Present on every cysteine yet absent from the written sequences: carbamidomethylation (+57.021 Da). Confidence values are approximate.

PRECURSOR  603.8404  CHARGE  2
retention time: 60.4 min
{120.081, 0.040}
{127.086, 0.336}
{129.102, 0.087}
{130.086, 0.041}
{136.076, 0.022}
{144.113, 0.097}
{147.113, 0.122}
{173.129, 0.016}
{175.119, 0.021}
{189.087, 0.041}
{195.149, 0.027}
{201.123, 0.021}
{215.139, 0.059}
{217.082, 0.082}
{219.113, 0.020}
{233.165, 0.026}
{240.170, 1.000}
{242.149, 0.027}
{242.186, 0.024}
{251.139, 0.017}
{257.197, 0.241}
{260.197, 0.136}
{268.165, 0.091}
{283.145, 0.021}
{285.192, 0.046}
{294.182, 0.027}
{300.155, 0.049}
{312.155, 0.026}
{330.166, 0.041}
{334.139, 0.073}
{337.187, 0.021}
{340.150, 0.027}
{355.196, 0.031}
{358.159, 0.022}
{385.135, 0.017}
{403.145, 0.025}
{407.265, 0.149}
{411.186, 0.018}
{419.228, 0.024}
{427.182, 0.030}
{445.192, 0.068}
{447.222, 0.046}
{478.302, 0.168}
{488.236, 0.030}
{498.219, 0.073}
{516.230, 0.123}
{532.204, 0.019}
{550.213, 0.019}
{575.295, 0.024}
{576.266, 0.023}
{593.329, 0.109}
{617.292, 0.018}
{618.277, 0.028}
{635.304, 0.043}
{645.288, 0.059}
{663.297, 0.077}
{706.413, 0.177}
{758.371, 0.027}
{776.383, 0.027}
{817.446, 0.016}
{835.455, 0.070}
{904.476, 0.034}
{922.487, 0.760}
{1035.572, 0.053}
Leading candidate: [Carbamyl]-KISELDAFLK
Conf.: confident
Modifications: carbamylation on the N-terminus
Molecular formula: C55H91N13O17
Monoisotopic mass: 1205.6656 Da
Mass error: +0.5 ppm
Explained intensity: 57%
Cleavages seen: 9 of 9
Protein's organism: Homo sapiens
Neutral mass: 1205.666 Da
Stretches of unproven order: none
Interpreted peaks: F immonium 120.081; y1-H2O 129.102; y1-NH3 130.086; a1 144.113; y1 147.113; int(IS-CO) 173.129; int(SE-CO) 189.087; int(IS) 201.123; int(SE) 217.082; int(AF) 219.113; y2-H2O 242.186; a2 257.197; y2 260.197; b2-NH3 268.165; b2 285.192; int(LDA) 300.155; int(ISE-H2O) 312.155; int(ISE) 330.166; int(DAF) 334.139; int(ELD-H2O) 340.150; b3-NH3 355.196; int(ELD) 358.159; y3 407.265; int(SELD) 445.192; int(LDAF) 447.222; y4 478.302; y5 593.329; y6 706.413; y7-H2O 817.446; y7 835.455; y8-H2O 904.476; y8 922.487; y9 1035.572

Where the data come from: The analysed material came from Homo sapiens. Recorded for this sample: clinical group: histologically normal; time: adult; material: CD4+ T cells; extract: basic reversed-phase peptide fractionation; method: basic reversed-phase fractionation, LTQ Orbitrap Elite; fraction: 22. Proteolytic enzyme: trypsin. Peptide fragmentation: HCD.